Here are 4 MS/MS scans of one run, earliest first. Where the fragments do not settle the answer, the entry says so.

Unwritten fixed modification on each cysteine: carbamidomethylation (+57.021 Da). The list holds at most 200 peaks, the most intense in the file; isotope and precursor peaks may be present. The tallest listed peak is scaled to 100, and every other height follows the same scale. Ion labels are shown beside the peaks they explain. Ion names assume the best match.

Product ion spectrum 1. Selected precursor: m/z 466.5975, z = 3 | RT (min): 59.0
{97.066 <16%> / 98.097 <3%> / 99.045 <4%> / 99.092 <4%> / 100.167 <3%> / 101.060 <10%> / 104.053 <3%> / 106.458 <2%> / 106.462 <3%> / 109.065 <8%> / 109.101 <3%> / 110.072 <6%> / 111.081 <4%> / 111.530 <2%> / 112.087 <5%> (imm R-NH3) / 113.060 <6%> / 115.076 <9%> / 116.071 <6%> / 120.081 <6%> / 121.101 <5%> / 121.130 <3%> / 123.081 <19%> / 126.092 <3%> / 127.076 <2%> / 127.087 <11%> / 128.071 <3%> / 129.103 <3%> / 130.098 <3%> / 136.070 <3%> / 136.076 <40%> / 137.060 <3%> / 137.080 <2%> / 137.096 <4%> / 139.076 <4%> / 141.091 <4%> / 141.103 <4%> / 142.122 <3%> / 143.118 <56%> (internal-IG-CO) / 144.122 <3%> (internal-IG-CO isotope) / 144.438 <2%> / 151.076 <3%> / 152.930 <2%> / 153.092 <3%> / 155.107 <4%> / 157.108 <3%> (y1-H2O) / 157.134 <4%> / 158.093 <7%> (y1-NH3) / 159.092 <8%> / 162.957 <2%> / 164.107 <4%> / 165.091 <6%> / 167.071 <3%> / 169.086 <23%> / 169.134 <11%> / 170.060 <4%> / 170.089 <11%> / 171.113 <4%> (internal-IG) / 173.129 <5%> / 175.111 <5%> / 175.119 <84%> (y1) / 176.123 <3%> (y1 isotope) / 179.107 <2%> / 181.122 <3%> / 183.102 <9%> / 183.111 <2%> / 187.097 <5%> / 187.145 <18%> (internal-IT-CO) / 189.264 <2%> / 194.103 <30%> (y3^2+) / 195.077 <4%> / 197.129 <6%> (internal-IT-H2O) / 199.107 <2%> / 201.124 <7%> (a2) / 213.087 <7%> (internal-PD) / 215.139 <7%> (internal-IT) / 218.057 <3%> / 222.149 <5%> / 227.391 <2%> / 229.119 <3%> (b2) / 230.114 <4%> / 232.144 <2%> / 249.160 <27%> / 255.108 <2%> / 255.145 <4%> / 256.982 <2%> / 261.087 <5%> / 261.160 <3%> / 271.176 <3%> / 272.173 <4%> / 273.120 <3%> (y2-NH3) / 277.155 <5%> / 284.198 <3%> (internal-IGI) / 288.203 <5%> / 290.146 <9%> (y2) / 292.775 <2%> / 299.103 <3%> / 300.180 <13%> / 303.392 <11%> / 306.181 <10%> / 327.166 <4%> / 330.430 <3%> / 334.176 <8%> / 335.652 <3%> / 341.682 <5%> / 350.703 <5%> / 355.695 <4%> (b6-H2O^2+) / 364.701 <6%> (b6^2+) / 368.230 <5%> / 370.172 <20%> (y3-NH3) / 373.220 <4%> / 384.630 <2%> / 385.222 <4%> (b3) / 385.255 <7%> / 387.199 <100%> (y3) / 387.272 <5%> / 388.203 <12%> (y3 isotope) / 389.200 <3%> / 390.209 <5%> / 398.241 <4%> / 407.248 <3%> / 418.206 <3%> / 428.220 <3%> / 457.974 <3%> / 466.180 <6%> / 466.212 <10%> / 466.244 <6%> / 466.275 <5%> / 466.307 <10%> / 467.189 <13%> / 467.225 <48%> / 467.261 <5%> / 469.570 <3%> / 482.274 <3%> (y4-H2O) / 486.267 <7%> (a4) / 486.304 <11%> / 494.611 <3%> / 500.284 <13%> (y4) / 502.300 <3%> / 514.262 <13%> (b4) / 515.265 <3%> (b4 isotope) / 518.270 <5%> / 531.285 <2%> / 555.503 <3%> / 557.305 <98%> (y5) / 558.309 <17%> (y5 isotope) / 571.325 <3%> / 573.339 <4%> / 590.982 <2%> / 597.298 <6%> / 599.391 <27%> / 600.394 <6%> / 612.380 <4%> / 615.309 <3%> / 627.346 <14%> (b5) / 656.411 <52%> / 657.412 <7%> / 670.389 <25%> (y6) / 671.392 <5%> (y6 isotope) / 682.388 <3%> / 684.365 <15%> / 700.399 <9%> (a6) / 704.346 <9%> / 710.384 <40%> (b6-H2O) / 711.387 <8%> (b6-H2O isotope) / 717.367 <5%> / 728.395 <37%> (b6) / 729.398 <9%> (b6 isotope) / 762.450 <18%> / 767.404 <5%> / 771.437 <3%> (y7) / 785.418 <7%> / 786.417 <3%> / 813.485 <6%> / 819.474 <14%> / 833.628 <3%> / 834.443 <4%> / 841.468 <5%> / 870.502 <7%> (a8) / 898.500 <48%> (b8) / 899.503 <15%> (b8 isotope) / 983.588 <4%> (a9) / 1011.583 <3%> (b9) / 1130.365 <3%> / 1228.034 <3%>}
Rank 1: LDREITIGIPDR
Posterior probability: 0.75
Close rivals: LDRELTIGIPDR [0.20]
The sequence fits with Ile and with Leu.
Probable co-eluting peptide: LYGLITPR, charge 2, m/z 466.78; its peaks: y2 (272.173) | b2 (277.155) | b3 (334.176) | y3 (373.220) | y4 (486.304) | y5 (599.391) | y6 (656.411) | y7 (819.474)

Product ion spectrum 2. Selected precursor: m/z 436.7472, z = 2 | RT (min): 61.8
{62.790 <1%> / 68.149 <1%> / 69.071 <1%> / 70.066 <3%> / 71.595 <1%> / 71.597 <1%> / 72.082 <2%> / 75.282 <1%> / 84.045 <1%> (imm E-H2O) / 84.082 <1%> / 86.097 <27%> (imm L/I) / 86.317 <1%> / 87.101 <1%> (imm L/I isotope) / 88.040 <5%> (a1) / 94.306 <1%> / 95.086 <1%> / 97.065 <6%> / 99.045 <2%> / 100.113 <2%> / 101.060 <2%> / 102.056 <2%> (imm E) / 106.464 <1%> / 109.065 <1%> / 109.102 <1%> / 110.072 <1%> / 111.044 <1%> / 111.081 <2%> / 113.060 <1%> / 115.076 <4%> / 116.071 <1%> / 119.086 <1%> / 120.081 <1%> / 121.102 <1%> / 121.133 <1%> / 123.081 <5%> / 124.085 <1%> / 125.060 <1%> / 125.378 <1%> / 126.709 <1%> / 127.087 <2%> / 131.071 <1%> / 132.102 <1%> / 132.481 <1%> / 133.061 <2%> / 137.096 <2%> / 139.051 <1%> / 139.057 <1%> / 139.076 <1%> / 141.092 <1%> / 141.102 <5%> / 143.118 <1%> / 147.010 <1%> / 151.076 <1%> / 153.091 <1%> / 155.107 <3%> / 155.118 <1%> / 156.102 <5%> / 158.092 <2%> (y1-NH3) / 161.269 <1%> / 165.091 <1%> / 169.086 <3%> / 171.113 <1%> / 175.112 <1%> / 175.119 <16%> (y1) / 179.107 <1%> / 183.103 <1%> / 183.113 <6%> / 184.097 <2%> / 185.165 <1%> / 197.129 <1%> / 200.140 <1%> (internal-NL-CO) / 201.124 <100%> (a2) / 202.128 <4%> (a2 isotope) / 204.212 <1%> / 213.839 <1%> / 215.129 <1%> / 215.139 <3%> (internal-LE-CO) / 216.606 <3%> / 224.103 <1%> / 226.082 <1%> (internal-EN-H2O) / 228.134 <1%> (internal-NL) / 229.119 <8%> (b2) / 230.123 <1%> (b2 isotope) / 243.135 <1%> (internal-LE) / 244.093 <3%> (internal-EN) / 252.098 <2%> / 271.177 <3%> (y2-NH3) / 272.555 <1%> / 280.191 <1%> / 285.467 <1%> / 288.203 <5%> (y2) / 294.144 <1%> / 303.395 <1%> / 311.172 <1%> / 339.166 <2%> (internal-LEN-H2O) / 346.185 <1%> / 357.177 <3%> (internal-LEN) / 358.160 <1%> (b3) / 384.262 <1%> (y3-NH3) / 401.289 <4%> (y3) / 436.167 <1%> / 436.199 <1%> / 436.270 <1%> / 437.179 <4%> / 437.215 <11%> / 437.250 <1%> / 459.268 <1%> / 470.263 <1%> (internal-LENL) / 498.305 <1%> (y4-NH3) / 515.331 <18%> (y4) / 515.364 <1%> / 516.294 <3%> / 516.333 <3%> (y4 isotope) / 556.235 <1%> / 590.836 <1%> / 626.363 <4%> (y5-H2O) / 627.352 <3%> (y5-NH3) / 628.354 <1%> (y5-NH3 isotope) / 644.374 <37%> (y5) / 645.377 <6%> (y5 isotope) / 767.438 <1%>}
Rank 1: DLENLLR
Posterior probability: 0.40
Close rivals: DIENLLR [0.40]; DLENILR [0.15]
The sequence fits with Ile and with Leu.

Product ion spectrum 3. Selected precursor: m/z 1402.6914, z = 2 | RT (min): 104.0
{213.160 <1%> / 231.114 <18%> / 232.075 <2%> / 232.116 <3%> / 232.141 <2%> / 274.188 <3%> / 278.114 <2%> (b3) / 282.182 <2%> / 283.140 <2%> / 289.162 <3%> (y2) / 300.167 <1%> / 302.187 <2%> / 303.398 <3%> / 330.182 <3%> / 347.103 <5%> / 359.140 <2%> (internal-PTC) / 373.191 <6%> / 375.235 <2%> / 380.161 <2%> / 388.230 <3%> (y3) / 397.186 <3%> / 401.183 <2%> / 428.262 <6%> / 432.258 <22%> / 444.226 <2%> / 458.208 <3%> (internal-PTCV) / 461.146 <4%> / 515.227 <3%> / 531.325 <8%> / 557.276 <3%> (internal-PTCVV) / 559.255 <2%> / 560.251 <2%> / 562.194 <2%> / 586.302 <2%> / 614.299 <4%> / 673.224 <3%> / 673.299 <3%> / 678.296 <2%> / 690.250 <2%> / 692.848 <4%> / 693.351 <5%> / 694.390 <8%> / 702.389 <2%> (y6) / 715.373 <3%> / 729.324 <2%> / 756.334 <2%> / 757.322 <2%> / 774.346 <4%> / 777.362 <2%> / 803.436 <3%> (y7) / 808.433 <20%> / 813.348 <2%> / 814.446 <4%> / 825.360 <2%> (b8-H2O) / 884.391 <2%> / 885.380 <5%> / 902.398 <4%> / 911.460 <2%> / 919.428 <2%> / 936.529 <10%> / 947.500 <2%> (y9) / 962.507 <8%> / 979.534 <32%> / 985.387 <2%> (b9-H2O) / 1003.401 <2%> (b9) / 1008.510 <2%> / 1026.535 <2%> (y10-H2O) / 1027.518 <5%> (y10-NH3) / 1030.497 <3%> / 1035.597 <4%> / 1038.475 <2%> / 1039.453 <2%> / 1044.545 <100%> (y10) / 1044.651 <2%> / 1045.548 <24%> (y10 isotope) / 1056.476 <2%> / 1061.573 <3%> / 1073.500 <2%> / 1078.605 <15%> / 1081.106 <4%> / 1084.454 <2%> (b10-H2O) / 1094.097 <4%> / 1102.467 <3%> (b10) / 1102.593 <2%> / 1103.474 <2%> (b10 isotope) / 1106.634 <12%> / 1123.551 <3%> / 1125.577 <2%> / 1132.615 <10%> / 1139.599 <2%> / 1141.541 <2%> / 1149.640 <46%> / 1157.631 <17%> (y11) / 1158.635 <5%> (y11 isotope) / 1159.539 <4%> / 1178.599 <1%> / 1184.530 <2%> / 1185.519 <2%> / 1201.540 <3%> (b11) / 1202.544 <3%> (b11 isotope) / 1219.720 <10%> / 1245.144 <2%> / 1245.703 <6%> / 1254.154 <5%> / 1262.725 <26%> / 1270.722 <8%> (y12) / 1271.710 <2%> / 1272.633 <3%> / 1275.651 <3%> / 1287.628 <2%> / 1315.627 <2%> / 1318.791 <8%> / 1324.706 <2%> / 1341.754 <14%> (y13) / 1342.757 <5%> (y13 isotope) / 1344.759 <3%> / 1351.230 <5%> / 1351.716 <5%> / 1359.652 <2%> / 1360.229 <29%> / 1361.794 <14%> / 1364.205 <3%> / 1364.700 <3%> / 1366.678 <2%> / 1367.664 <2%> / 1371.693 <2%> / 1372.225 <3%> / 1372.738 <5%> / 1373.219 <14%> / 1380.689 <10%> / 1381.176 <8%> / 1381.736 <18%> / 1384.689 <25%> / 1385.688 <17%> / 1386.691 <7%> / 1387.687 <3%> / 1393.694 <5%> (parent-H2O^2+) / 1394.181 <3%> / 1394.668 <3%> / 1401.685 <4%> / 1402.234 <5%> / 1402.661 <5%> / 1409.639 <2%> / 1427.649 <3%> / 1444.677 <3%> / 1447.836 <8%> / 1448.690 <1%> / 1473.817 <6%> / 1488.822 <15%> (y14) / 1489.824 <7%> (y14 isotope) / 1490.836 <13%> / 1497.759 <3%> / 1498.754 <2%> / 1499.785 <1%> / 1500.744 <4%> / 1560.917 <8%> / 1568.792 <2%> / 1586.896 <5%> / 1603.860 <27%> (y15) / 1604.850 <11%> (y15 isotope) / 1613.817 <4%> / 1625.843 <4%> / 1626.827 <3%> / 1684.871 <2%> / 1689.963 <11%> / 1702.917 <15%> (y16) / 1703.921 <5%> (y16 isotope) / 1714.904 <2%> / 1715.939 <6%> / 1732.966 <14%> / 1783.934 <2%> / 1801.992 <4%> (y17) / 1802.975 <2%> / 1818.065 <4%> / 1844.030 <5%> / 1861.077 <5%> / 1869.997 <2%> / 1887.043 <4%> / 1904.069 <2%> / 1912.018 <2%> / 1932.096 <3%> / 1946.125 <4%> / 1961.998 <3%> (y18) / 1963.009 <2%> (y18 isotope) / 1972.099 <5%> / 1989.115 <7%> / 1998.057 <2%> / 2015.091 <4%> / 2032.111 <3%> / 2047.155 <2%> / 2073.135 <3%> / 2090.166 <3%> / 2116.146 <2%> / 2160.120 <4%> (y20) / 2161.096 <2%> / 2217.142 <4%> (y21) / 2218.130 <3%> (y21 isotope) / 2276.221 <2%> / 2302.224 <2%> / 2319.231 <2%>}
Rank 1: YGGFYGPTCVVDFALIPGSTSNIVNR
Posterior probability: 0.99
Close rivals: nothing close
PTMs: only the fixed ones; Calculated mass: 2803.3640 Da; Precursor error: +1.5 ppm

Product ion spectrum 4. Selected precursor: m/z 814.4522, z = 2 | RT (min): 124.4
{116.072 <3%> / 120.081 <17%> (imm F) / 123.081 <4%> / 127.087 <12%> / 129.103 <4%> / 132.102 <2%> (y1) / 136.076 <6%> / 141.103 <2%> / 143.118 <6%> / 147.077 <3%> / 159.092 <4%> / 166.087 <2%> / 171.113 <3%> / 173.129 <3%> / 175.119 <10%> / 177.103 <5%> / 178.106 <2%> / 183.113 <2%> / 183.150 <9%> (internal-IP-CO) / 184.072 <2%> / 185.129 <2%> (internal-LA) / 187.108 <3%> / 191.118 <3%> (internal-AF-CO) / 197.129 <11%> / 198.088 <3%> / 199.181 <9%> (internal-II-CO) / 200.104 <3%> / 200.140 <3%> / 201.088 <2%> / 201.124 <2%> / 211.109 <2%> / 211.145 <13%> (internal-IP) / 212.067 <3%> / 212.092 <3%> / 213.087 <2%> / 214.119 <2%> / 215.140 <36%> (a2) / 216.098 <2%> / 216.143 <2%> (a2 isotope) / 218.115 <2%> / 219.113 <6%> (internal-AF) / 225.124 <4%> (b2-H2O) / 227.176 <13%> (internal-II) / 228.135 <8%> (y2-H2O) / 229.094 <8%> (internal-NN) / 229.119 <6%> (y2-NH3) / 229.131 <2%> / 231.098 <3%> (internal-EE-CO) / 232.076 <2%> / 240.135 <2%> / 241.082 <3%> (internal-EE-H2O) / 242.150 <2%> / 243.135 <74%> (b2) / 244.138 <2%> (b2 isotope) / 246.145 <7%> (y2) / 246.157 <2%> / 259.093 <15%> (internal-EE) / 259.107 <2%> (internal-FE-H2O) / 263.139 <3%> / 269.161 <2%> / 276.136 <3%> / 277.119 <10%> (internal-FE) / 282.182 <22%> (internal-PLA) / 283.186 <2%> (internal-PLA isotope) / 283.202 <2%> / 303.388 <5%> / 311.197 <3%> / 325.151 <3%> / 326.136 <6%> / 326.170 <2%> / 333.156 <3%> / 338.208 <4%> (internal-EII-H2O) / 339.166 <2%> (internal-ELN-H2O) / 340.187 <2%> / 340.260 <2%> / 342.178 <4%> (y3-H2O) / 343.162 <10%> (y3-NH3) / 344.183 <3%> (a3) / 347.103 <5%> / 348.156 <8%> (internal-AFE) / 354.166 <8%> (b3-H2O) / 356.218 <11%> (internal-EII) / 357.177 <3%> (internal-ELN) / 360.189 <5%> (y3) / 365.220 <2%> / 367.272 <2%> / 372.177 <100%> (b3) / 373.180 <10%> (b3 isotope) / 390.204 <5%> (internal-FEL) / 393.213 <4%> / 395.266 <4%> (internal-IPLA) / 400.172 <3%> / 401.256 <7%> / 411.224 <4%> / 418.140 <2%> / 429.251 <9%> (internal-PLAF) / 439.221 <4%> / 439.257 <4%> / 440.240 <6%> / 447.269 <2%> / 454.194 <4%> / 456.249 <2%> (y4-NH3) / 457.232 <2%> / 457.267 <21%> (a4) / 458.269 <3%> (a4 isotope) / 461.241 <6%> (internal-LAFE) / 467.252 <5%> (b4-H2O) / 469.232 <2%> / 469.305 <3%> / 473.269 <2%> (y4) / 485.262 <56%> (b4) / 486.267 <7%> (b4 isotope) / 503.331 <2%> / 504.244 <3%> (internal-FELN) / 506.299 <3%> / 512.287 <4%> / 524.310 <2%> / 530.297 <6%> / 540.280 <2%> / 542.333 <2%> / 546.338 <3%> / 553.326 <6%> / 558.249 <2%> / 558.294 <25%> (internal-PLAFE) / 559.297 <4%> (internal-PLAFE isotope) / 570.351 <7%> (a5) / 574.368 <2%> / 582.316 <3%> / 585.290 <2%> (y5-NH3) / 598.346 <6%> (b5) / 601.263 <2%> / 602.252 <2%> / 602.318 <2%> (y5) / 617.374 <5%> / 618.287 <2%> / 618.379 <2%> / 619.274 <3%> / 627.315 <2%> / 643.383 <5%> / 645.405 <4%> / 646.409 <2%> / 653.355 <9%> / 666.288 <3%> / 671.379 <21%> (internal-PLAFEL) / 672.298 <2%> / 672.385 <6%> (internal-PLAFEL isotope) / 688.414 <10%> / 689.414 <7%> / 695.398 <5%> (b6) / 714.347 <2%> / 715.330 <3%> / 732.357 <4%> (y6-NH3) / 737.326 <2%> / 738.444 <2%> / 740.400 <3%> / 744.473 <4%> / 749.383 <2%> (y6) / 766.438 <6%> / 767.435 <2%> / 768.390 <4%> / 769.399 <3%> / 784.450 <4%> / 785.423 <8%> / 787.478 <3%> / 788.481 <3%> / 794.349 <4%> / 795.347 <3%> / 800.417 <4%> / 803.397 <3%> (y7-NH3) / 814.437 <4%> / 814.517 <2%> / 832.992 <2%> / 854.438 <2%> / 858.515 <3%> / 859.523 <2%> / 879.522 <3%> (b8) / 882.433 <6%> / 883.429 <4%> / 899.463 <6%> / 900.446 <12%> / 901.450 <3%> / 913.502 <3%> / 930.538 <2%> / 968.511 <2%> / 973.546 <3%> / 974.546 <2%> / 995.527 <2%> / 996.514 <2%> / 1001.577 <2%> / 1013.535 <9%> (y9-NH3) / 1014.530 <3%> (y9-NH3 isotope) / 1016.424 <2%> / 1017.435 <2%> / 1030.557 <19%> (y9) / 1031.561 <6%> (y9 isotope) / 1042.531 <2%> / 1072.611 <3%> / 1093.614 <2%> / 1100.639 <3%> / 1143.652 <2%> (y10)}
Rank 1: LEEIIPLAFELNNL
Posterior probability: 0.99
Close rivals: nothing close
PTMs: none; Calculated mass: 1626.8869 Da; Precursor error: +1.8 ppm

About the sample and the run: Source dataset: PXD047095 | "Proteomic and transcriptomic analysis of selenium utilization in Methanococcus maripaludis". The sample was prepared from Methanococcus maripaludis. The study asks which genes and proteins of the methanogenic archaeon Methanococcus maripaludis respond to selenium supply. Five replicate cultures grown with selenite (culture 0) were serially passaged eight times in selenium-free medium (cultures 1 to 8), and the proteome and transcriptome of selenium-adequate and selenium-depleted cells were compared. Selenium sources and putative transporter mutants were further tested with a reporter strain. Sample conditions: strain: JJ (DSM 2067); genome: CP026606; material: cells; medium: McSe medium. Proteolytic enzyme: trypsin. Note that the data were acquired on Q Exactive with HCD fragmentation.